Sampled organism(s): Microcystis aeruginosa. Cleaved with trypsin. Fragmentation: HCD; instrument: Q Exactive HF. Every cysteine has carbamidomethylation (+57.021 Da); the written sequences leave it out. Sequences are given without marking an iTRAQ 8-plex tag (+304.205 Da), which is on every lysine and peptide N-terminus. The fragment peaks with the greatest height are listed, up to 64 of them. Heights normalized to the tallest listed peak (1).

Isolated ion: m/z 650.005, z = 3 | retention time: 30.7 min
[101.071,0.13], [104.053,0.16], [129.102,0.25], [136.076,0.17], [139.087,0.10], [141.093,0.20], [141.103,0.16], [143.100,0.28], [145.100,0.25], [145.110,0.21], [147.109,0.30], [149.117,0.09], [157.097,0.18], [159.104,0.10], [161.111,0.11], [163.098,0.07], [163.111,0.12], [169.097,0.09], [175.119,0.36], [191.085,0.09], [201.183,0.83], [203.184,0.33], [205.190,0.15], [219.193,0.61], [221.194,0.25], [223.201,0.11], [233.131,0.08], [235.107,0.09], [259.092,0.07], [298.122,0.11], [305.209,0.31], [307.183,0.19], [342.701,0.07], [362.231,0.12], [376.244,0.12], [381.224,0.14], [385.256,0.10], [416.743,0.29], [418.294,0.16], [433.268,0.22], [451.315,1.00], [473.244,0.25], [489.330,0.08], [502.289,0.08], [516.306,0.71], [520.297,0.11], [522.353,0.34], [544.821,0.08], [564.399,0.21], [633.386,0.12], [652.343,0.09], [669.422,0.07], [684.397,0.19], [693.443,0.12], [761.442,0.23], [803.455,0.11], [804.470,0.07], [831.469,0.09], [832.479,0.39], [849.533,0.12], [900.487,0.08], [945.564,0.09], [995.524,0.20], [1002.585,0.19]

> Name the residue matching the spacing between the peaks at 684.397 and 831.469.
Gap of 147.072 observed, consistent with residue mass 147.068 for phenylalanine (F).

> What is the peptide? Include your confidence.
#1 PNPAFSMDDFAK (99%)

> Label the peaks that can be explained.
451.315 (y1); 516.306 (b2); 522.353 (y2); 305.209 (intact tag); 684.397 (b4); 104.053 (M immonium); 831.469 (b5); 900.487 (b6-H2O); 669.422 (y3)